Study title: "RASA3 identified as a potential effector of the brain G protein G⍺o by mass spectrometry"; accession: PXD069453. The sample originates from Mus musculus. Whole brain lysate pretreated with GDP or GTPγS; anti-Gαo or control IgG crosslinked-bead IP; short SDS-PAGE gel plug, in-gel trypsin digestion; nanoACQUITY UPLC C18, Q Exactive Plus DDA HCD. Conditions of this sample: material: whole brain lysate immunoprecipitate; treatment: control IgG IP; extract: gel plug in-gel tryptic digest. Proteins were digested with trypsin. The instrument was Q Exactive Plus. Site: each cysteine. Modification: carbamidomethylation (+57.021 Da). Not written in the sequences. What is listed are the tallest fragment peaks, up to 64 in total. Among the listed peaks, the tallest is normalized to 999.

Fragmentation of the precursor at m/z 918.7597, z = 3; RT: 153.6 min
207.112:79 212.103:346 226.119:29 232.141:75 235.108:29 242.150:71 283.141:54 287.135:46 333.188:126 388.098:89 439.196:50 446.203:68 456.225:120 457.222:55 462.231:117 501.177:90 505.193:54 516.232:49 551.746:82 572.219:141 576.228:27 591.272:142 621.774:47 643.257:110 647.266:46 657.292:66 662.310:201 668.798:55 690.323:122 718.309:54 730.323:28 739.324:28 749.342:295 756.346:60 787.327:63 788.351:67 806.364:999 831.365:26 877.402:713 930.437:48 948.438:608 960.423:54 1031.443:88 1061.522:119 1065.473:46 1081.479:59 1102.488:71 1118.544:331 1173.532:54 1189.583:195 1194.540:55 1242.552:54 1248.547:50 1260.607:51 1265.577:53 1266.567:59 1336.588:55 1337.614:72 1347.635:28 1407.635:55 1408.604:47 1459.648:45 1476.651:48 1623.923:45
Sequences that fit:
  SFPNPFPDYEAAASAAGLAAGSAEETGR [confident, 99%]
Modified residues: none
Formula: C120H176N32O43
Mass error: +0.1 ppm
Backbone bonds with an ion: 19 of 27
Taxon: Mus musculus
Neutral mass: 2753.257 Da
Assignments:
a2 207.112
int. PN 212.103
y2 232.141
b2 235.108
int. AGL 242.150
y5-H2O(2+) 287.135
y3 333.188
b4 446.203
int. FPNP 456.225
y4 462.231
int. PDYE 505.193
int. PDYEA 576.228
y5 591.272
int. PDYEAA 647.266
y6 662.310
b6 690.323
y7 749.342
y8-H2O 788.351
y8 806.364
y9 877.402
y10-H2O 930.437
y10 948.438
y11 1061.522
b9 1065.473
y12 1118.544
y13 1189.583
y14 1260.607
b12 1336.588
b13 1407.635
b14-H2O 1476.651